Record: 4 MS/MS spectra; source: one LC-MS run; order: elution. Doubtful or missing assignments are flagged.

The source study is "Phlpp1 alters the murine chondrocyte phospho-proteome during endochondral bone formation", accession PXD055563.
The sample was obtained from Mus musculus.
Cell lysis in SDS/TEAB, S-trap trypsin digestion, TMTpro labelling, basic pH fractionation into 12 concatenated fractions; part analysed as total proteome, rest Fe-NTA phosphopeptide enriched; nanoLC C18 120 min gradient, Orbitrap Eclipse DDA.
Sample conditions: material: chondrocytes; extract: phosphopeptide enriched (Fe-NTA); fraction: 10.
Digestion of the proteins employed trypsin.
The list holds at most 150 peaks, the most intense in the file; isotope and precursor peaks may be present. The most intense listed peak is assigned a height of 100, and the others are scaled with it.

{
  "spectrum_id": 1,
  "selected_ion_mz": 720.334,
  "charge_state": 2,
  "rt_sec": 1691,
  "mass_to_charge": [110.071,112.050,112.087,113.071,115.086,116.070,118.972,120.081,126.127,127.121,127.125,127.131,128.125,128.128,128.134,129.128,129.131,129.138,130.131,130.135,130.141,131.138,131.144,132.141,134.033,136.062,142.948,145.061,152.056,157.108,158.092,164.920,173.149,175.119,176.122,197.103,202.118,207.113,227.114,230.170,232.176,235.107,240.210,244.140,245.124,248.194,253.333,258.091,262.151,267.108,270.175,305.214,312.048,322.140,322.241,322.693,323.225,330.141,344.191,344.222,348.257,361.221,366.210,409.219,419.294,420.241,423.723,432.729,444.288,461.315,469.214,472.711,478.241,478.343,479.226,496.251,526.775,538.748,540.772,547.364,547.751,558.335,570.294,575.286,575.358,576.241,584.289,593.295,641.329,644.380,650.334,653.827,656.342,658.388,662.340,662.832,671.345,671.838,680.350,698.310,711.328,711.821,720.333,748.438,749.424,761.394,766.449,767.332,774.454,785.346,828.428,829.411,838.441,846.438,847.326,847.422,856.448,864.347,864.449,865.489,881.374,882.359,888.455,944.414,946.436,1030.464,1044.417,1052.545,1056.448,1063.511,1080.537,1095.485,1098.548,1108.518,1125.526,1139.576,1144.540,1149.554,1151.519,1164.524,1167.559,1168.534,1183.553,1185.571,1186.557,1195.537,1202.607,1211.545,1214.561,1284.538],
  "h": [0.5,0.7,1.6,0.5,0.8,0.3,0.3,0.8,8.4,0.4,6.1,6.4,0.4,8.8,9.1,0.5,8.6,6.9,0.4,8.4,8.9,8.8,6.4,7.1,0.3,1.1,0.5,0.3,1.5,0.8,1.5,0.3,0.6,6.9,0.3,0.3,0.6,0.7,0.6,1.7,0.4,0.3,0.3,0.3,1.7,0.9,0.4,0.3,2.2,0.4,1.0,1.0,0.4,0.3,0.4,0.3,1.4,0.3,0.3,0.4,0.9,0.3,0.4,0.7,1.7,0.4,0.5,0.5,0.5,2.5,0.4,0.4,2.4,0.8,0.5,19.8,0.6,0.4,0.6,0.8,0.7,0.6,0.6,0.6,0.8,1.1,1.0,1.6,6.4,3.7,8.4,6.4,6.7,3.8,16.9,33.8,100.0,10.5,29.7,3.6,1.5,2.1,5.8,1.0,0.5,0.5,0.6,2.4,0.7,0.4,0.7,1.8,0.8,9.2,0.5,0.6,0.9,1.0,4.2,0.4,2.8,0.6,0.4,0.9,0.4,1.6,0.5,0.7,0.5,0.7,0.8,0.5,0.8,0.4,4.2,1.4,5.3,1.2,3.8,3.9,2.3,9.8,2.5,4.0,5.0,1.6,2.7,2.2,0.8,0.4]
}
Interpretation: (+304.21)-RNS(+79.97)SDSFSR
Probability: 0.95
PTMs: a TMTpro tag on the N-terminus and phosphorylation on S3
Matched peaks: 175.119 y(1) | 262.151 y(2) | 409.219 y(3) | 496.251 y(4) | 698.310 y(6) | 461.315 b(1) | 575.358 b(2) | 944.414 b(5) | 472.711 b(5)^2 | 157.108 y(1)-18 | 158.092 y(1)-17 | 244.140 y(2)-18 | 245.124 y(2)-17 | 478.241 y(4)-18 | 479.226 y(4)-17 | 767.332 y(7)-98 | 881.374 y(8)-98 | 558.335 b(2)-17 | 644.380 b(3)-98 | 366.210 b(4)-98^2 | 846.438 b(5)-98 | 423.723 b(5)-98^2 | 1080.537 b(7)-98 | 540.772 b(7)-98^2 | 584.289 b(8)-98^2 | 547.364 a(2) | 671.345 p-98^2 | 711.328 p-18^2 | 711.821 p-17^2 | 720.333 p^2 | 207.113 internal-SF-28 | 235.107 internal-SF | 322.140 internal-SFS | 112.087 imm(R-17) | 120.081 imm(F) | 305.214 intact tag | 126.127 reporter ion | 127.121 reporter ion | 127.125 reporter ion | 127.131 reporter ion | 128.125 reporter ion | 128.128 reporter ion | 128.134 reporter ion | 129.128 reporter ion | 129.131 reporter ion | 129.138 reporter ion | 130.131 reporter ion | 130.135 reporter ion | 130.141 reporter ion | 131.138 reporter ion | 131.144 reporter ion | 132.141 reporter ion | 176.122 y(1) iso1

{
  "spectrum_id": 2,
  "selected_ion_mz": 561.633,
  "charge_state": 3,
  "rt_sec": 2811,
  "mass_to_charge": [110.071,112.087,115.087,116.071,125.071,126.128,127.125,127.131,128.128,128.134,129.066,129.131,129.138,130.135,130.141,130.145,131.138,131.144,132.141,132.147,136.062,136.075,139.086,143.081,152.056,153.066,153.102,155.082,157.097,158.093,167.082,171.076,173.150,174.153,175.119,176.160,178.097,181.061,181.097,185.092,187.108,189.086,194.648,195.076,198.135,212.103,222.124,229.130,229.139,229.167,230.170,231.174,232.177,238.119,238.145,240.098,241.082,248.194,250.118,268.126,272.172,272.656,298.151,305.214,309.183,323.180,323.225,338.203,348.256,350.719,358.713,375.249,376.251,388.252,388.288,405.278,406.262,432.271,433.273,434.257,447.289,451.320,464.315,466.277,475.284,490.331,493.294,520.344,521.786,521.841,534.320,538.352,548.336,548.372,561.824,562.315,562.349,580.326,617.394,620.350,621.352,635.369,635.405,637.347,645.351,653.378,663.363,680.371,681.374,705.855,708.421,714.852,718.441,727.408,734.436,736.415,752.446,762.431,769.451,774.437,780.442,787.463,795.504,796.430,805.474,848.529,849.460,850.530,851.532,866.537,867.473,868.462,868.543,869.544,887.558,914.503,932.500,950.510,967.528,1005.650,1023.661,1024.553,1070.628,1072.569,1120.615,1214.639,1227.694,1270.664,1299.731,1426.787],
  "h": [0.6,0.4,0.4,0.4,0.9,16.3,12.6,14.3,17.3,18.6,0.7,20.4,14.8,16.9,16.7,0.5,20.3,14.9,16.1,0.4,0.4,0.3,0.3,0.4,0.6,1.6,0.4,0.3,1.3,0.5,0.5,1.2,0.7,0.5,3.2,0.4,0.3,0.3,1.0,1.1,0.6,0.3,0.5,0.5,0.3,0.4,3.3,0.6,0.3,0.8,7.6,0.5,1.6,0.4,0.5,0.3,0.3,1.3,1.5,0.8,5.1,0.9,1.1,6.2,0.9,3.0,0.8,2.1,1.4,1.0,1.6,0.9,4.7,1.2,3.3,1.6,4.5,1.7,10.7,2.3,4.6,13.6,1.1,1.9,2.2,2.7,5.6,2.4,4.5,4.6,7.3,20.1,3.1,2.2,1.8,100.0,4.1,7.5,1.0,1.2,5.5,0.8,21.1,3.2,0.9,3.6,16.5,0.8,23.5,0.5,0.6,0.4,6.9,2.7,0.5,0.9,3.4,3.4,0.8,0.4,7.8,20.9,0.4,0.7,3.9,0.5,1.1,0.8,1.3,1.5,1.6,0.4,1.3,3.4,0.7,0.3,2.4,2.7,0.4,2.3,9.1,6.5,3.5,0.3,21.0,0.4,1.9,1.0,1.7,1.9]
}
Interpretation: (+304.21)-TSSTVST(+79.97)PSK(+304.21)
Probability: 0.98
PTMs: a TMTpro tag on the N-terminus, phosphorylation on T7 and a TMTpro tag on K10
Matched peaks: 451.320 y(1) | 538.352 y(2) | 635.405 y(3) | 406.262 b(1) | 493.294 b(2) | 580.326 b(3) | 681.374 b(4) | 780.442 b(5) | 867.473 b(6) | 520.344 y(2)-18 | 617.394 y(3)-18 | 718.441 y(4)-98 | 805.474 y(5)-98 | 475.284 b(2)-18 | 663.363 b(4)-18 | 762.431 b(5)-18 | 849.460 b(6)-18 | 950.510 b(7)-98 | 653.378 a(4) | 752.446 a(5) | 305.214 intact tag | 126.128 reporter ion | 127.125 reporter ion | 127.131 reporter ion | 128.128 reporter ion | 128.134 reporter ion | 129.131 reporter ion | 129.138 reporter ion | 130.135 reporter ion | 130.141 reporter ion | 130.145 reporter ion | 131.138 reporter ion | 131.144 reporter ion | 132.141 reporter ion | 132.147 reporter ion

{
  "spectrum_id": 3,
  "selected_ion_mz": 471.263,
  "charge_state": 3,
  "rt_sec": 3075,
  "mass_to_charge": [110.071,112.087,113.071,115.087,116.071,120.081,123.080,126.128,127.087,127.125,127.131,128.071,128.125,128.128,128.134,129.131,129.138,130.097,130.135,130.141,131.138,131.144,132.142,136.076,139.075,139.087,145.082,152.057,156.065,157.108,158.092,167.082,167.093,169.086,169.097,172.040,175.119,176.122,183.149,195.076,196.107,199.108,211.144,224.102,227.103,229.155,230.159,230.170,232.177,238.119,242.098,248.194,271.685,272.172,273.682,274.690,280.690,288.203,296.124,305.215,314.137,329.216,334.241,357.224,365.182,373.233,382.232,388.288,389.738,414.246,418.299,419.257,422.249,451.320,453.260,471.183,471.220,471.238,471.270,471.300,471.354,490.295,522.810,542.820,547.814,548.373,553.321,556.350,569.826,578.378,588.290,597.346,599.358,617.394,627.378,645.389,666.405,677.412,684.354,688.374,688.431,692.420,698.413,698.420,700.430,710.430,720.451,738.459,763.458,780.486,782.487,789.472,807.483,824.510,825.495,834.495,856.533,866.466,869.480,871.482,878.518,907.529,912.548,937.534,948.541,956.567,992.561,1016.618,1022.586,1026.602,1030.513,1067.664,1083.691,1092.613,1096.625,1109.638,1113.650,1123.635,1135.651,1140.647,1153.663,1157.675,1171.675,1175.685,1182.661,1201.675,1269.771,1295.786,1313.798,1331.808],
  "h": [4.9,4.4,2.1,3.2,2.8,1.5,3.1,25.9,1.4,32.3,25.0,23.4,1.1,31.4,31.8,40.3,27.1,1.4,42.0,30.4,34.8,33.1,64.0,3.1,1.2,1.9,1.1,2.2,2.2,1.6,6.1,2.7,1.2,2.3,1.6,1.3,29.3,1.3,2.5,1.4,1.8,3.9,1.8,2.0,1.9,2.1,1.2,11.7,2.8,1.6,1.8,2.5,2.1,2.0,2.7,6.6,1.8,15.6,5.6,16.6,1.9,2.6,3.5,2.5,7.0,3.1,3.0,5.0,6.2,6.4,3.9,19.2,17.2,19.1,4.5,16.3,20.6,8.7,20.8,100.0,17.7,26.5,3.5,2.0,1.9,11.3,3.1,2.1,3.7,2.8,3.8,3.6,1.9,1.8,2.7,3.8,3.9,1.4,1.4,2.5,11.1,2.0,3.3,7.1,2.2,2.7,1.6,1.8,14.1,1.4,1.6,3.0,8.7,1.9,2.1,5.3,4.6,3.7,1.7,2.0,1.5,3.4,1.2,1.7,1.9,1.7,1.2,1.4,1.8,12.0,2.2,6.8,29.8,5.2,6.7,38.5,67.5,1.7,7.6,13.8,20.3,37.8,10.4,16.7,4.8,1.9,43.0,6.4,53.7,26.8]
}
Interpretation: (+304.21)-NAPLRTS(+79.97)IR
Probability: 0.75
Close rivals: (+304.21)-NAPLRT(+79.97)SIR [0.15]
The site of the modification is ambiguous.
Matched peaks (top candidate): 175.119 y(1) | 288.203 y(2) | 419.257 b(1) | 490.295 b(2) | 700.430 b(4) | 856.533 b(5) | 157.108 y(1)-18 | 158.092 y(1)-17 | 357.224 y(3)-98 | 824.510 y(7)-98 | 1026.602 b(7)-98 | 112.087 imm(R-17) | 305.215 intact tag | 126.128 reporter ion | 127.125 reporter ion | 127.131 reporter ion | 128.125 reporter ion | 128.128 reporter ion | 128.134 reporter ion | 129.131 reporter ion | 129.138 reporter ion | 130.135 reporter ion | 130.141 reporter ion | 131.138 reporter ion | 131.144 reporter ion | 132.142 reporter ion | 176.122 y(1) iso1

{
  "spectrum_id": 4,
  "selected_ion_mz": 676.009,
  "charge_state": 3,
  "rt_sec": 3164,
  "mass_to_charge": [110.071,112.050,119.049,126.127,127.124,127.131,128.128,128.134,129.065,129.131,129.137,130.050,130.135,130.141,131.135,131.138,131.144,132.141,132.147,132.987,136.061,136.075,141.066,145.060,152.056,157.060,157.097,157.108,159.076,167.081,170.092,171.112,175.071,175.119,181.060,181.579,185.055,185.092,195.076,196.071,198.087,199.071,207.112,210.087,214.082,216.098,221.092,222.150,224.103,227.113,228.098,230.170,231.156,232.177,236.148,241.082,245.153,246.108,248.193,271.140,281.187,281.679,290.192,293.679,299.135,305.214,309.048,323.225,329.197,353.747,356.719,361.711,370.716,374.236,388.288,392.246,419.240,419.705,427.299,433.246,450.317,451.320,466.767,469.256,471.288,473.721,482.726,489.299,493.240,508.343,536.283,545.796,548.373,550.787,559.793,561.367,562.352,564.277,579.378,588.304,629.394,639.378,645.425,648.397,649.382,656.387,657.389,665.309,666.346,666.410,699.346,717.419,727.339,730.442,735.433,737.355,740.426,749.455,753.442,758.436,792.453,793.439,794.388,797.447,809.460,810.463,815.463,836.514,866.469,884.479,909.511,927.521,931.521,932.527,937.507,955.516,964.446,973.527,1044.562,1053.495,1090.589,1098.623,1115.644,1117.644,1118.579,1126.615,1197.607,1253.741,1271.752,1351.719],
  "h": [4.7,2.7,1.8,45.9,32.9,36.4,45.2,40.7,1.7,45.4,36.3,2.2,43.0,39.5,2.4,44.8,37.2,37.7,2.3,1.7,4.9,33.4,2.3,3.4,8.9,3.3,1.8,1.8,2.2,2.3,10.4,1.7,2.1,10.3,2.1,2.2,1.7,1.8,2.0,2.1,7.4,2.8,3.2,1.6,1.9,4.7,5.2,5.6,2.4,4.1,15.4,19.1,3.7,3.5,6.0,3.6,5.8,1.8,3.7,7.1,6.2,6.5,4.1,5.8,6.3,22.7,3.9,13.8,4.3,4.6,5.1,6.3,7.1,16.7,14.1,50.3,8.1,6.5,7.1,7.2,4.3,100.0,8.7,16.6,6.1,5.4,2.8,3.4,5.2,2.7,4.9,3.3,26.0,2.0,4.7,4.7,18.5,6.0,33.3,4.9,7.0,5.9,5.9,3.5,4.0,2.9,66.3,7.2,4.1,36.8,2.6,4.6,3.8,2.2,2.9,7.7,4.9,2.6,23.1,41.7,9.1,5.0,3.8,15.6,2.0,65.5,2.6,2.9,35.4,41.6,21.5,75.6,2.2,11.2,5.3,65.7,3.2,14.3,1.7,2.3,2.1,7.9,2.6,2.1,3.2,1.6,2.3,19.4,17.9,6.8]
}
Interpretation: (+304.21)-SPPATGS(+79.97)AYGSSQK(+304.21)
Probability: 0.60
Close rivals: (+304.21)-SPPAT(+79.97)GSAYGSSQK(+304.21) [0.40]
The site of the modification is ambiguous.
Matched peaks (top candidate): 451.320 y(1) | 579.378 y(2) | 290.192 y(2)^2 | 666.410 y(3) | 753.442 y(4) | 810.463 y(5) | 973.527 y(6) | 1044.562 y(7) | 392.246 b(1) | 489.299 b(2) | 657.389 b(4) | 758.436 b(5) | 815.463 b(6) | 1053.495 b(8) | 561.367 y(2)-18 | 562.352 y(2)-17 | 281.679 y(2)-17^2 | 648.397 y(3)-18 | 649.382 y(3)-17 | 735.433 y(4)-18 | 792.453 y(5)-18 | 793.439 y(5)-17 | 471.288 b(2)-18 | 639.378 b(4)-18 | 740.426 b(5)-18 | 797.447 b(6)-18 | 884.479 b(7)-98 | 964.446 b(7)-18 | 955.516 b(8)-98 | 1118.579 b(9)-98 | 629.394 a(4) | 730.442 a(5) | 141.066 internal-TG-18 | 145.060 internal-GS | 157.060 internal-SS-18 | 159.076 internal-TG | 175.071 internal-SS | 198.087 internal-SQ-18 | 216.098 internal-SQ | 221.092 internal-YG | 136.075 imm(Y) | 305.214 intact tag | 126.127 reporter ion | 127.124 reporter ion | 127.131 reporter ion | 128.128 reporter ion | 128.134 reporter ion | 129.131 reporter ion | 129.137 reporter ion | 130.135 reporter ion | 130.141 reporter ion | 131.135 reporter ion | 131.138 reporter ion | 131.144 reporter ion | 132.141 reporter ion | 132.147 reporter ion